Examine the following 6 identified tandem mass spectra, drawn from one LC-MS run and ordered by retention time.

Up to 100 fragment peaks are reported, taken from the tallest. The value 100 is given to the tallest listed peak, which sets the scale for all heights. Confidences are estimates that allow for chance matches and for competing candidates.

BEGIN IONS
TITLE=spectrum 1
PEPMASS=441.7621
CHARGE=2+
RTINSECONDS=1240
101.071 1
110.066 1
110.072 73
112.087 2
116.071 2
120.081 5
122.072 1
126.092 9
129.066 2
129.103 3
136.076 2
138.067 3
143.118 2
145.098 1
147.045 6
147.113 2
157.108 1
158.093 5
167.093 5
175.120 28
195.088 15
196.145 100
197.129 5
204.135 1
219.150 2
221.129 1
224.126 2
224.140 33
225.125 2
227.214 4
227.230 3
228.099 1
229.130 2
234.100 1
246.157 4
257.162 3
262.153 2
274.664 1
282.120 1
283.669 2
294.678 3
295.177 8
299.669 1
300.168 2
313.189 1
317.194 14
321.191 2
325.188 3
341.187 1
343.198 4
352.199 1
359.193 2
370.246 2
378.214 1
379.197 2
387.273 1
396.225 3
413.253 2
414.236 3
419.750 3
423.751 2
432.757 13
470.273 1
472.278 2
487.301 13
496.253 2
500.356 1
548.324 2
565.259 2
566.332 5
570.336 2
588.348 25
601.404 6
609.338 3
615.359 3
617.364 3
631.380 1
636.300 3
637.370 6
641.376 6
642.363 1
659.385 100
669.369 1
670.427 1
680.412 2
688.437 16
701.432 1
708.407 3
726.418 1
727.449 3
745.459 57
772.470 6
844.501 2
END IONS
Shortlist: {"HGSTLLVR": "firm, 99%"}
Calculated mass: 881.5083 Da | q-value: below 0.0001
Explained peaks:
ion	m/z
y1+	175.12
y3+	387.27
y4+	500.36
y5+	601.40
y6+	688.44
y7+	745.46
b2+	195.09
b3+	282.12
b5+	496.25
b6+	609.34
b7+	708.41
y1-H2O+	157.11
y1-NH3+	158.09
y2-NH3+	257.16
y3-NH3+	370.25
y6-H2O+	670.43
y7-H2O+	727.45
a2+	167.09
a7+	680.41
precursor-H2O++	432.76
internal GSTL	359.19
immonium H	110.07
immonium R-NH3	112.09

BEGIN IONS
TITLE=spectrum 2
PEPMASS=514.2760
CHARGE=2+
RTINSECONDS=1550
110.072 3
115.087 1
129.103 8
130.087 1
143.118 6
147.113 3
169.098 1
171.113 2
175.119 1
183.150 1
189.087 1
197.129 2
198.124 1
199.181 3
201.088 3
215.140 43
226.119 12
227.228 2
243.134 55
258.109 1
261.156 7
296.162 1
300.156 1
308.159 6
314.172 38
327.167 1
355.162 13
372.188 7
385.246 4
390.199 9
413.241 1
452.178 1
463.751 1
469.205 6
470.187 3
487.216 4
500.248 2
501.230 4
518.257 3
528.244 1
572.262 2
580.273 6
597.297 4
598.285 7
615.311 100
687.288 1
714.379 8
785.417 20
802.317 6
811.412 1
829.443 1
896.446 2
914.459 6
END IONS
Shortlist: {"LEAVPQENK": "firm, 99%"}
Calculated mass: 1026.5346 Da | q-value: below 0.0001
Explained peaks:
ion	m/z
y1+	147.11
y2+	261.16
y3+	390.20
y4+	518.26
y5+	615.31
y5++	308.16
y6+	714.38
y7+	785.42
y8+	914.46
b2+	243.13
b3+	314.17
b4+	413.24
y1-H2O+	129.10
y1-NH3+	130.09
y3-H2O+	372.19
y4-H2O+	500.25
y4-NH3+	501.23
y5-H2O+	597.30
y5-NH3+	598.29
y8-H2O+	896.45
b3-H2O+	296.16
a2+	215.14
a4+	385.25
internal AV-CO	143.12
internal AV	171.11
internal VP	197.13
internal PQ-CO	198.12
internal EA	201.09
internal PQ	226.12
internal QE	258.11
internal EAV	300.16
internal PQE	355.16
internal PQEN	469.21

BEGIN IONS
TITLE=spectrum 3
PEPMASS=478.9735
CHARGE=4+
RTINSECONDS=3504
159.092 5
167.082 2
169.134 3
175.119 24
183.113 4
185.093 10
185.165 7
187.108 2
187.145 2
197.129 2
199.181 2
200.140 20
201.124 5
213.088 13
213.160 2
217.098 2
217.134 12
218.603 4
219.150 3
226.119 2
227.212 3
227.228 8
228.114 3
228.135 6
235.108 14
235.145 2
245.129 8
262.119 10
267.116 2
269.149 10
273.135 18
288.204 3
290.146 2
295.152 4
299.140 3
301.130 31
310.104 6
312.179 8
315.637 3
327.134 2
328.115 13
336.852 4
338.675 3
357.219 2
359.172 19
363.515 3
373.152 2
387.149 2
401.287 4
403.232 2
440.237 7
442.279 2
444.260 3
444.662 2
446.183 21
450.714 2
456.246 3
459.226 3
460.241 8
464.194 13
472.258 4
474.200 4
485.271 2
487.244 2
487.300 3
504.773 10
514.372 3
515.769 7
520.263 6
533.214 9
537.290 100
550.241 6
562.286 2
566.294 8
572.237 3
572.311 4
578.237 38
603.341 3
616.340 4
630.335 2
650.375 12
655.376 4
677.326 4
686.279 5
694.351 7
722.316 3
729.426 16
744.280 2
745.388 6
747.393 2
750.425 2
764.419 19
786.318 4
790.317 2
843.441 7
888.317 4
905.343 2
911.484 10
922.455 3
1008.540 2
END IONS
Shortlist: {"HYYNPDDPFNIPQHR": "firm, 99%"}
Calculated mass: 1911.8652 Da | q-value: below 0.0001
Explained peaks:
ion	m/z
y1+	175.12
y2+	312.18
y3+	440.24
y4+	537.29
y4++	269.15
y5+	650.38
y6+	764.42
y7+	911.48
y7++	456.25
y8+	1008.54
y8++	504.77
y8+++	336.85
y9++	562.29
b2+	301.13
b3+	464.19
b4+	578.24
b6+	790.32
b7+	905.34
y2-NH3+	295.15
y4-NH3+	520.26
y6-NH3+	747.39
b3-H2O+	446.18
b6-NH3++	387.15
b7-NH3+	888.32
b7-NH3++	444.66
a2+	273.14
a4+	550.24
internal PD-CO	185.09
internal NI-CO	200.14
internal PD	213.09
internal PF-CO	217.13
internal PQ	226.12
internal NI	228.14
internal PF	245.13
internal FN	262.12
internal YY-CO	299.14
internal YY	327.13
internal PDD	328.12
internal PFN	359.17
internal PFNI	472.26
internal DPFN	474.20
internal PDDPF	572.24
internal PDDPFN	686.28

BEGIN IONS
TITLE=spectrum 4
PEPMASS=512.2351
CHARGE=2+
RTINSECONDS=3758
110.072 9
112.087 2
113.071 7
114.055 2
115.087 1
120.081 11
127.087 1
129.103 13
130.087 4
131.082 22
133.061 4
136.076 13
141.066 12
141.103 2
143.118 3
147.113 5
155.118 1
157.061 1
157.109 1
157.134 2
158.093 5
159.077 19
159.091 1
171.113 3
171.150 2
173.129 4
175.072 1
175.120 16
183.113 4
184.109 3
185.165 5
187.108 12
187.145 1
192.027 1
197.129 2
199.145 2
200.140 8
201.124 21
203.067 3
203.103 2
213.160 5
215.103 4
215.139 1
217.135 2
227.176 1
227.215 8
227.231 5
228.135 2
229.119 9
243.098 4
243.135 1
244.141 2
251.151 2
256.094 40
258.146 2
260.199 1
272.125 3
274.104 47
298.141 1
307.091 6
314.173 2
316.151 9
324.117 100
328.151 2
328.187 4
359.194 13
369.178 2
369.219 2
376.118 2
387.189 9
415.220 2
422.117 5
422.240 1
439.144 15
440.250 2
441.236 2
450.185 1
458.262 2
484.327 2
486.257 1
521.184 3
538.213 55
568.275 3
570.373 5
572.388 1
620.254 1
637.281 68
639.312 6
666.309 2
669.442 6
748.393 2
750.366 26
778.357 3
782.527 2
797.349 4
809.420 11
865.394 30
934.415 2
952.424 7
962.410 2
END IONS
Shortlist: {"ASDLVVDC[+45.9877]R": "good, 90%"}
Explained peaks:
ion	m/z
y1+	175.12
y2+	324.12
y3+	439.14
y4+	538.21
y5+	637.28
y6+	750.37
y7+	865.39
y8+	952.42
b2+	159.08
b3+	274.10
b4+	387.19
b5+	486.26
y1-H2O+	157.11
y1-NH3+	158.09
y2-NH3+	307.09
y3-NH3+	422.12
y4-NH3+	521.18
y5-NH3+	620.25
y8-H2O+	934.42
b2-H2O+	141.07
b3-H2O+	256.09
b4-H2O+	369.18
a2+	131.08
a4+	359.19
a5+	458.26
internal VV-CO	171.15
internal SD-CO	175.07
internal LV-CO	185.17
internal VD-CO	187.11
internal VV	199.15
internal DL-CO	201.12
internal SD	203.07
internal LV	213.16
internal VD	215.10
internal DL	229.12
internal SDL-H2O	298.14
internal VVD	314.17
internal SDL	316.15
internal DLV	328.19
internal SDLV	415.22
immonium R-NH3	112.09

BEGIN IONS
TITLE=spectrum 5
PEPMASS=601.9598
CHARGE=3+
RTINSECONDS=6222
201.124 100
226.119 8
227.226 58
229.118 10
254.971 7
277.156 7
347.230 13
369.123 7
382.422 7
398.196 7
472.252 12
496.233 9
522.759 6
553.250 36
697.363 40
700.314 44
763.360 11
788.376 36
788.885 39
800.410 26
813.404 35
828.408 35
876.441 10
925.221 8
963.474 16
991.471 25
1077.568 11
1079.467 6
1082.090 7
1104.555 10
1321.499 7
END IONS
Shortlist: {"DLSRPQMYLFGC[+45.9877]SLK": "good, 90%"}
Explained peaks:
ion	m/z
y3+	347.23
y4+	496.23
y5+	553.25
y6+	700.31
y7+	813.40
y13++	788.38
b2+	229.12
b4+	472.25
b6+	697.36
b7+	828.41
b8+	991.47
b9+	1104.56
y7-H2O++	398.20
a2+	201.12
a7+	800.41
a8+	963.47
internal PQ	226.12
internal YL	277.16
y13++ M+1	788.89

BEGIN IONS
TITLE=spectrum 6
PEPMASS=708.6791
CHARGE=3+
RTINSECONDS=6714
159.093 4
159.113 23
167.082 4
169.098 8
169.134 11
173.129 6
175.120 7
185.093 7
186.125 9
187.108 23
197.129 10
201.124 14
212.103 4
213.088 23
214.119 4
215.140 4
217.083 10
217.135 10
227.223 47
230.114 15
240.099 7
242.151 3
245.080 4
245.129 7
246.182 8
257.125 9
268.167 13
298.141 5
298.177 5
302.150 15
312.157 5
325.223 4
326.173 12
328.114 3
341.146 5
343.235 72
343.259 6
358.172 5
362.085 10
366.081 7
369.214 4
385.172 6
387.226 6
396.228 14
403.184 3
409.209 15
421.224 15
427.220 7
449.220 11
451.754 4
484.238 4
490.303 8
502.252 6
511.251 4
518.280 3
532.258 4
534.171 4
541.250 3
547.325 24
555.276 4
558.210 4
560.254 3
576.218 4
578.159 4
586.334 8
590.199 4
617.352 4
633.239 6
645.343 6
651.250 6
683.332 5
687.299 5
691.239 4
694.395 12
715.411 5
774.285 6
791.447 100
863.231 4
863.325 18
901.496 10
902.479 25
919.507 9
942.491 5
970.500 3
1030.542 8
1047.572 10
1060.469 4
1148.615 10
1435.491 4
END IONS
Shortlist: {"VSVTDC[+45.9877]PDLTQQPFGFPVK": "good, 90%"}
Explained peaks:
ion	m/z
y2+	246.18
y3+	343.24
y4+	490.30
y5+	547.33
y6+	694.40
y7+	791.45
y7++	396.23
y8+	919.51
y9+	1047.57
y10+	1148.62
b2+	187.11
b4+	387.23
b5+	502.25
b6+	651.25
b8+	863.33
y3-H2O+	325.22
y8-NH3+	902.48
y9-NH3+	1030.54
b2-H2O+	169.10
b3-H2O+	268.17
b4-H2O+	369.21
b5-H2O+	484.24
b6-H2O+	633.24
a2+	159.11
internal PV-CO	169.13
internal VT-CO	173.13
internal PD-CO	185.09
internal PV	197.13
internal VT	201.12
internal TQ-H2O	212.10
internal PD	213.09
internal LT	215.14
internal TD	217.08
internal PF-CO	217.14
internal TQ	230.11
internal PF	245.13
internal QQ	257.13
internal PFG	302.15
internal PDL	326.17
internal TQQ	358.17
internal DC[+45.9877]P	362.09
internal TDC[+45.9877]	366.08
internal SVTD	403.18
internal PDLT	427.22
internal PFGF	449.22
internal PDLTQ	555.28
internal PFGFPV	645.34

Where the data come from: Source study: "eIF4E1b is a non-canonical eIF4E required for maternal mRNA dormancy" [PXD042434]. The specimen is from Danio rerio. The digesting enzyme was trypsin. The experiment used HCD for fragmentation.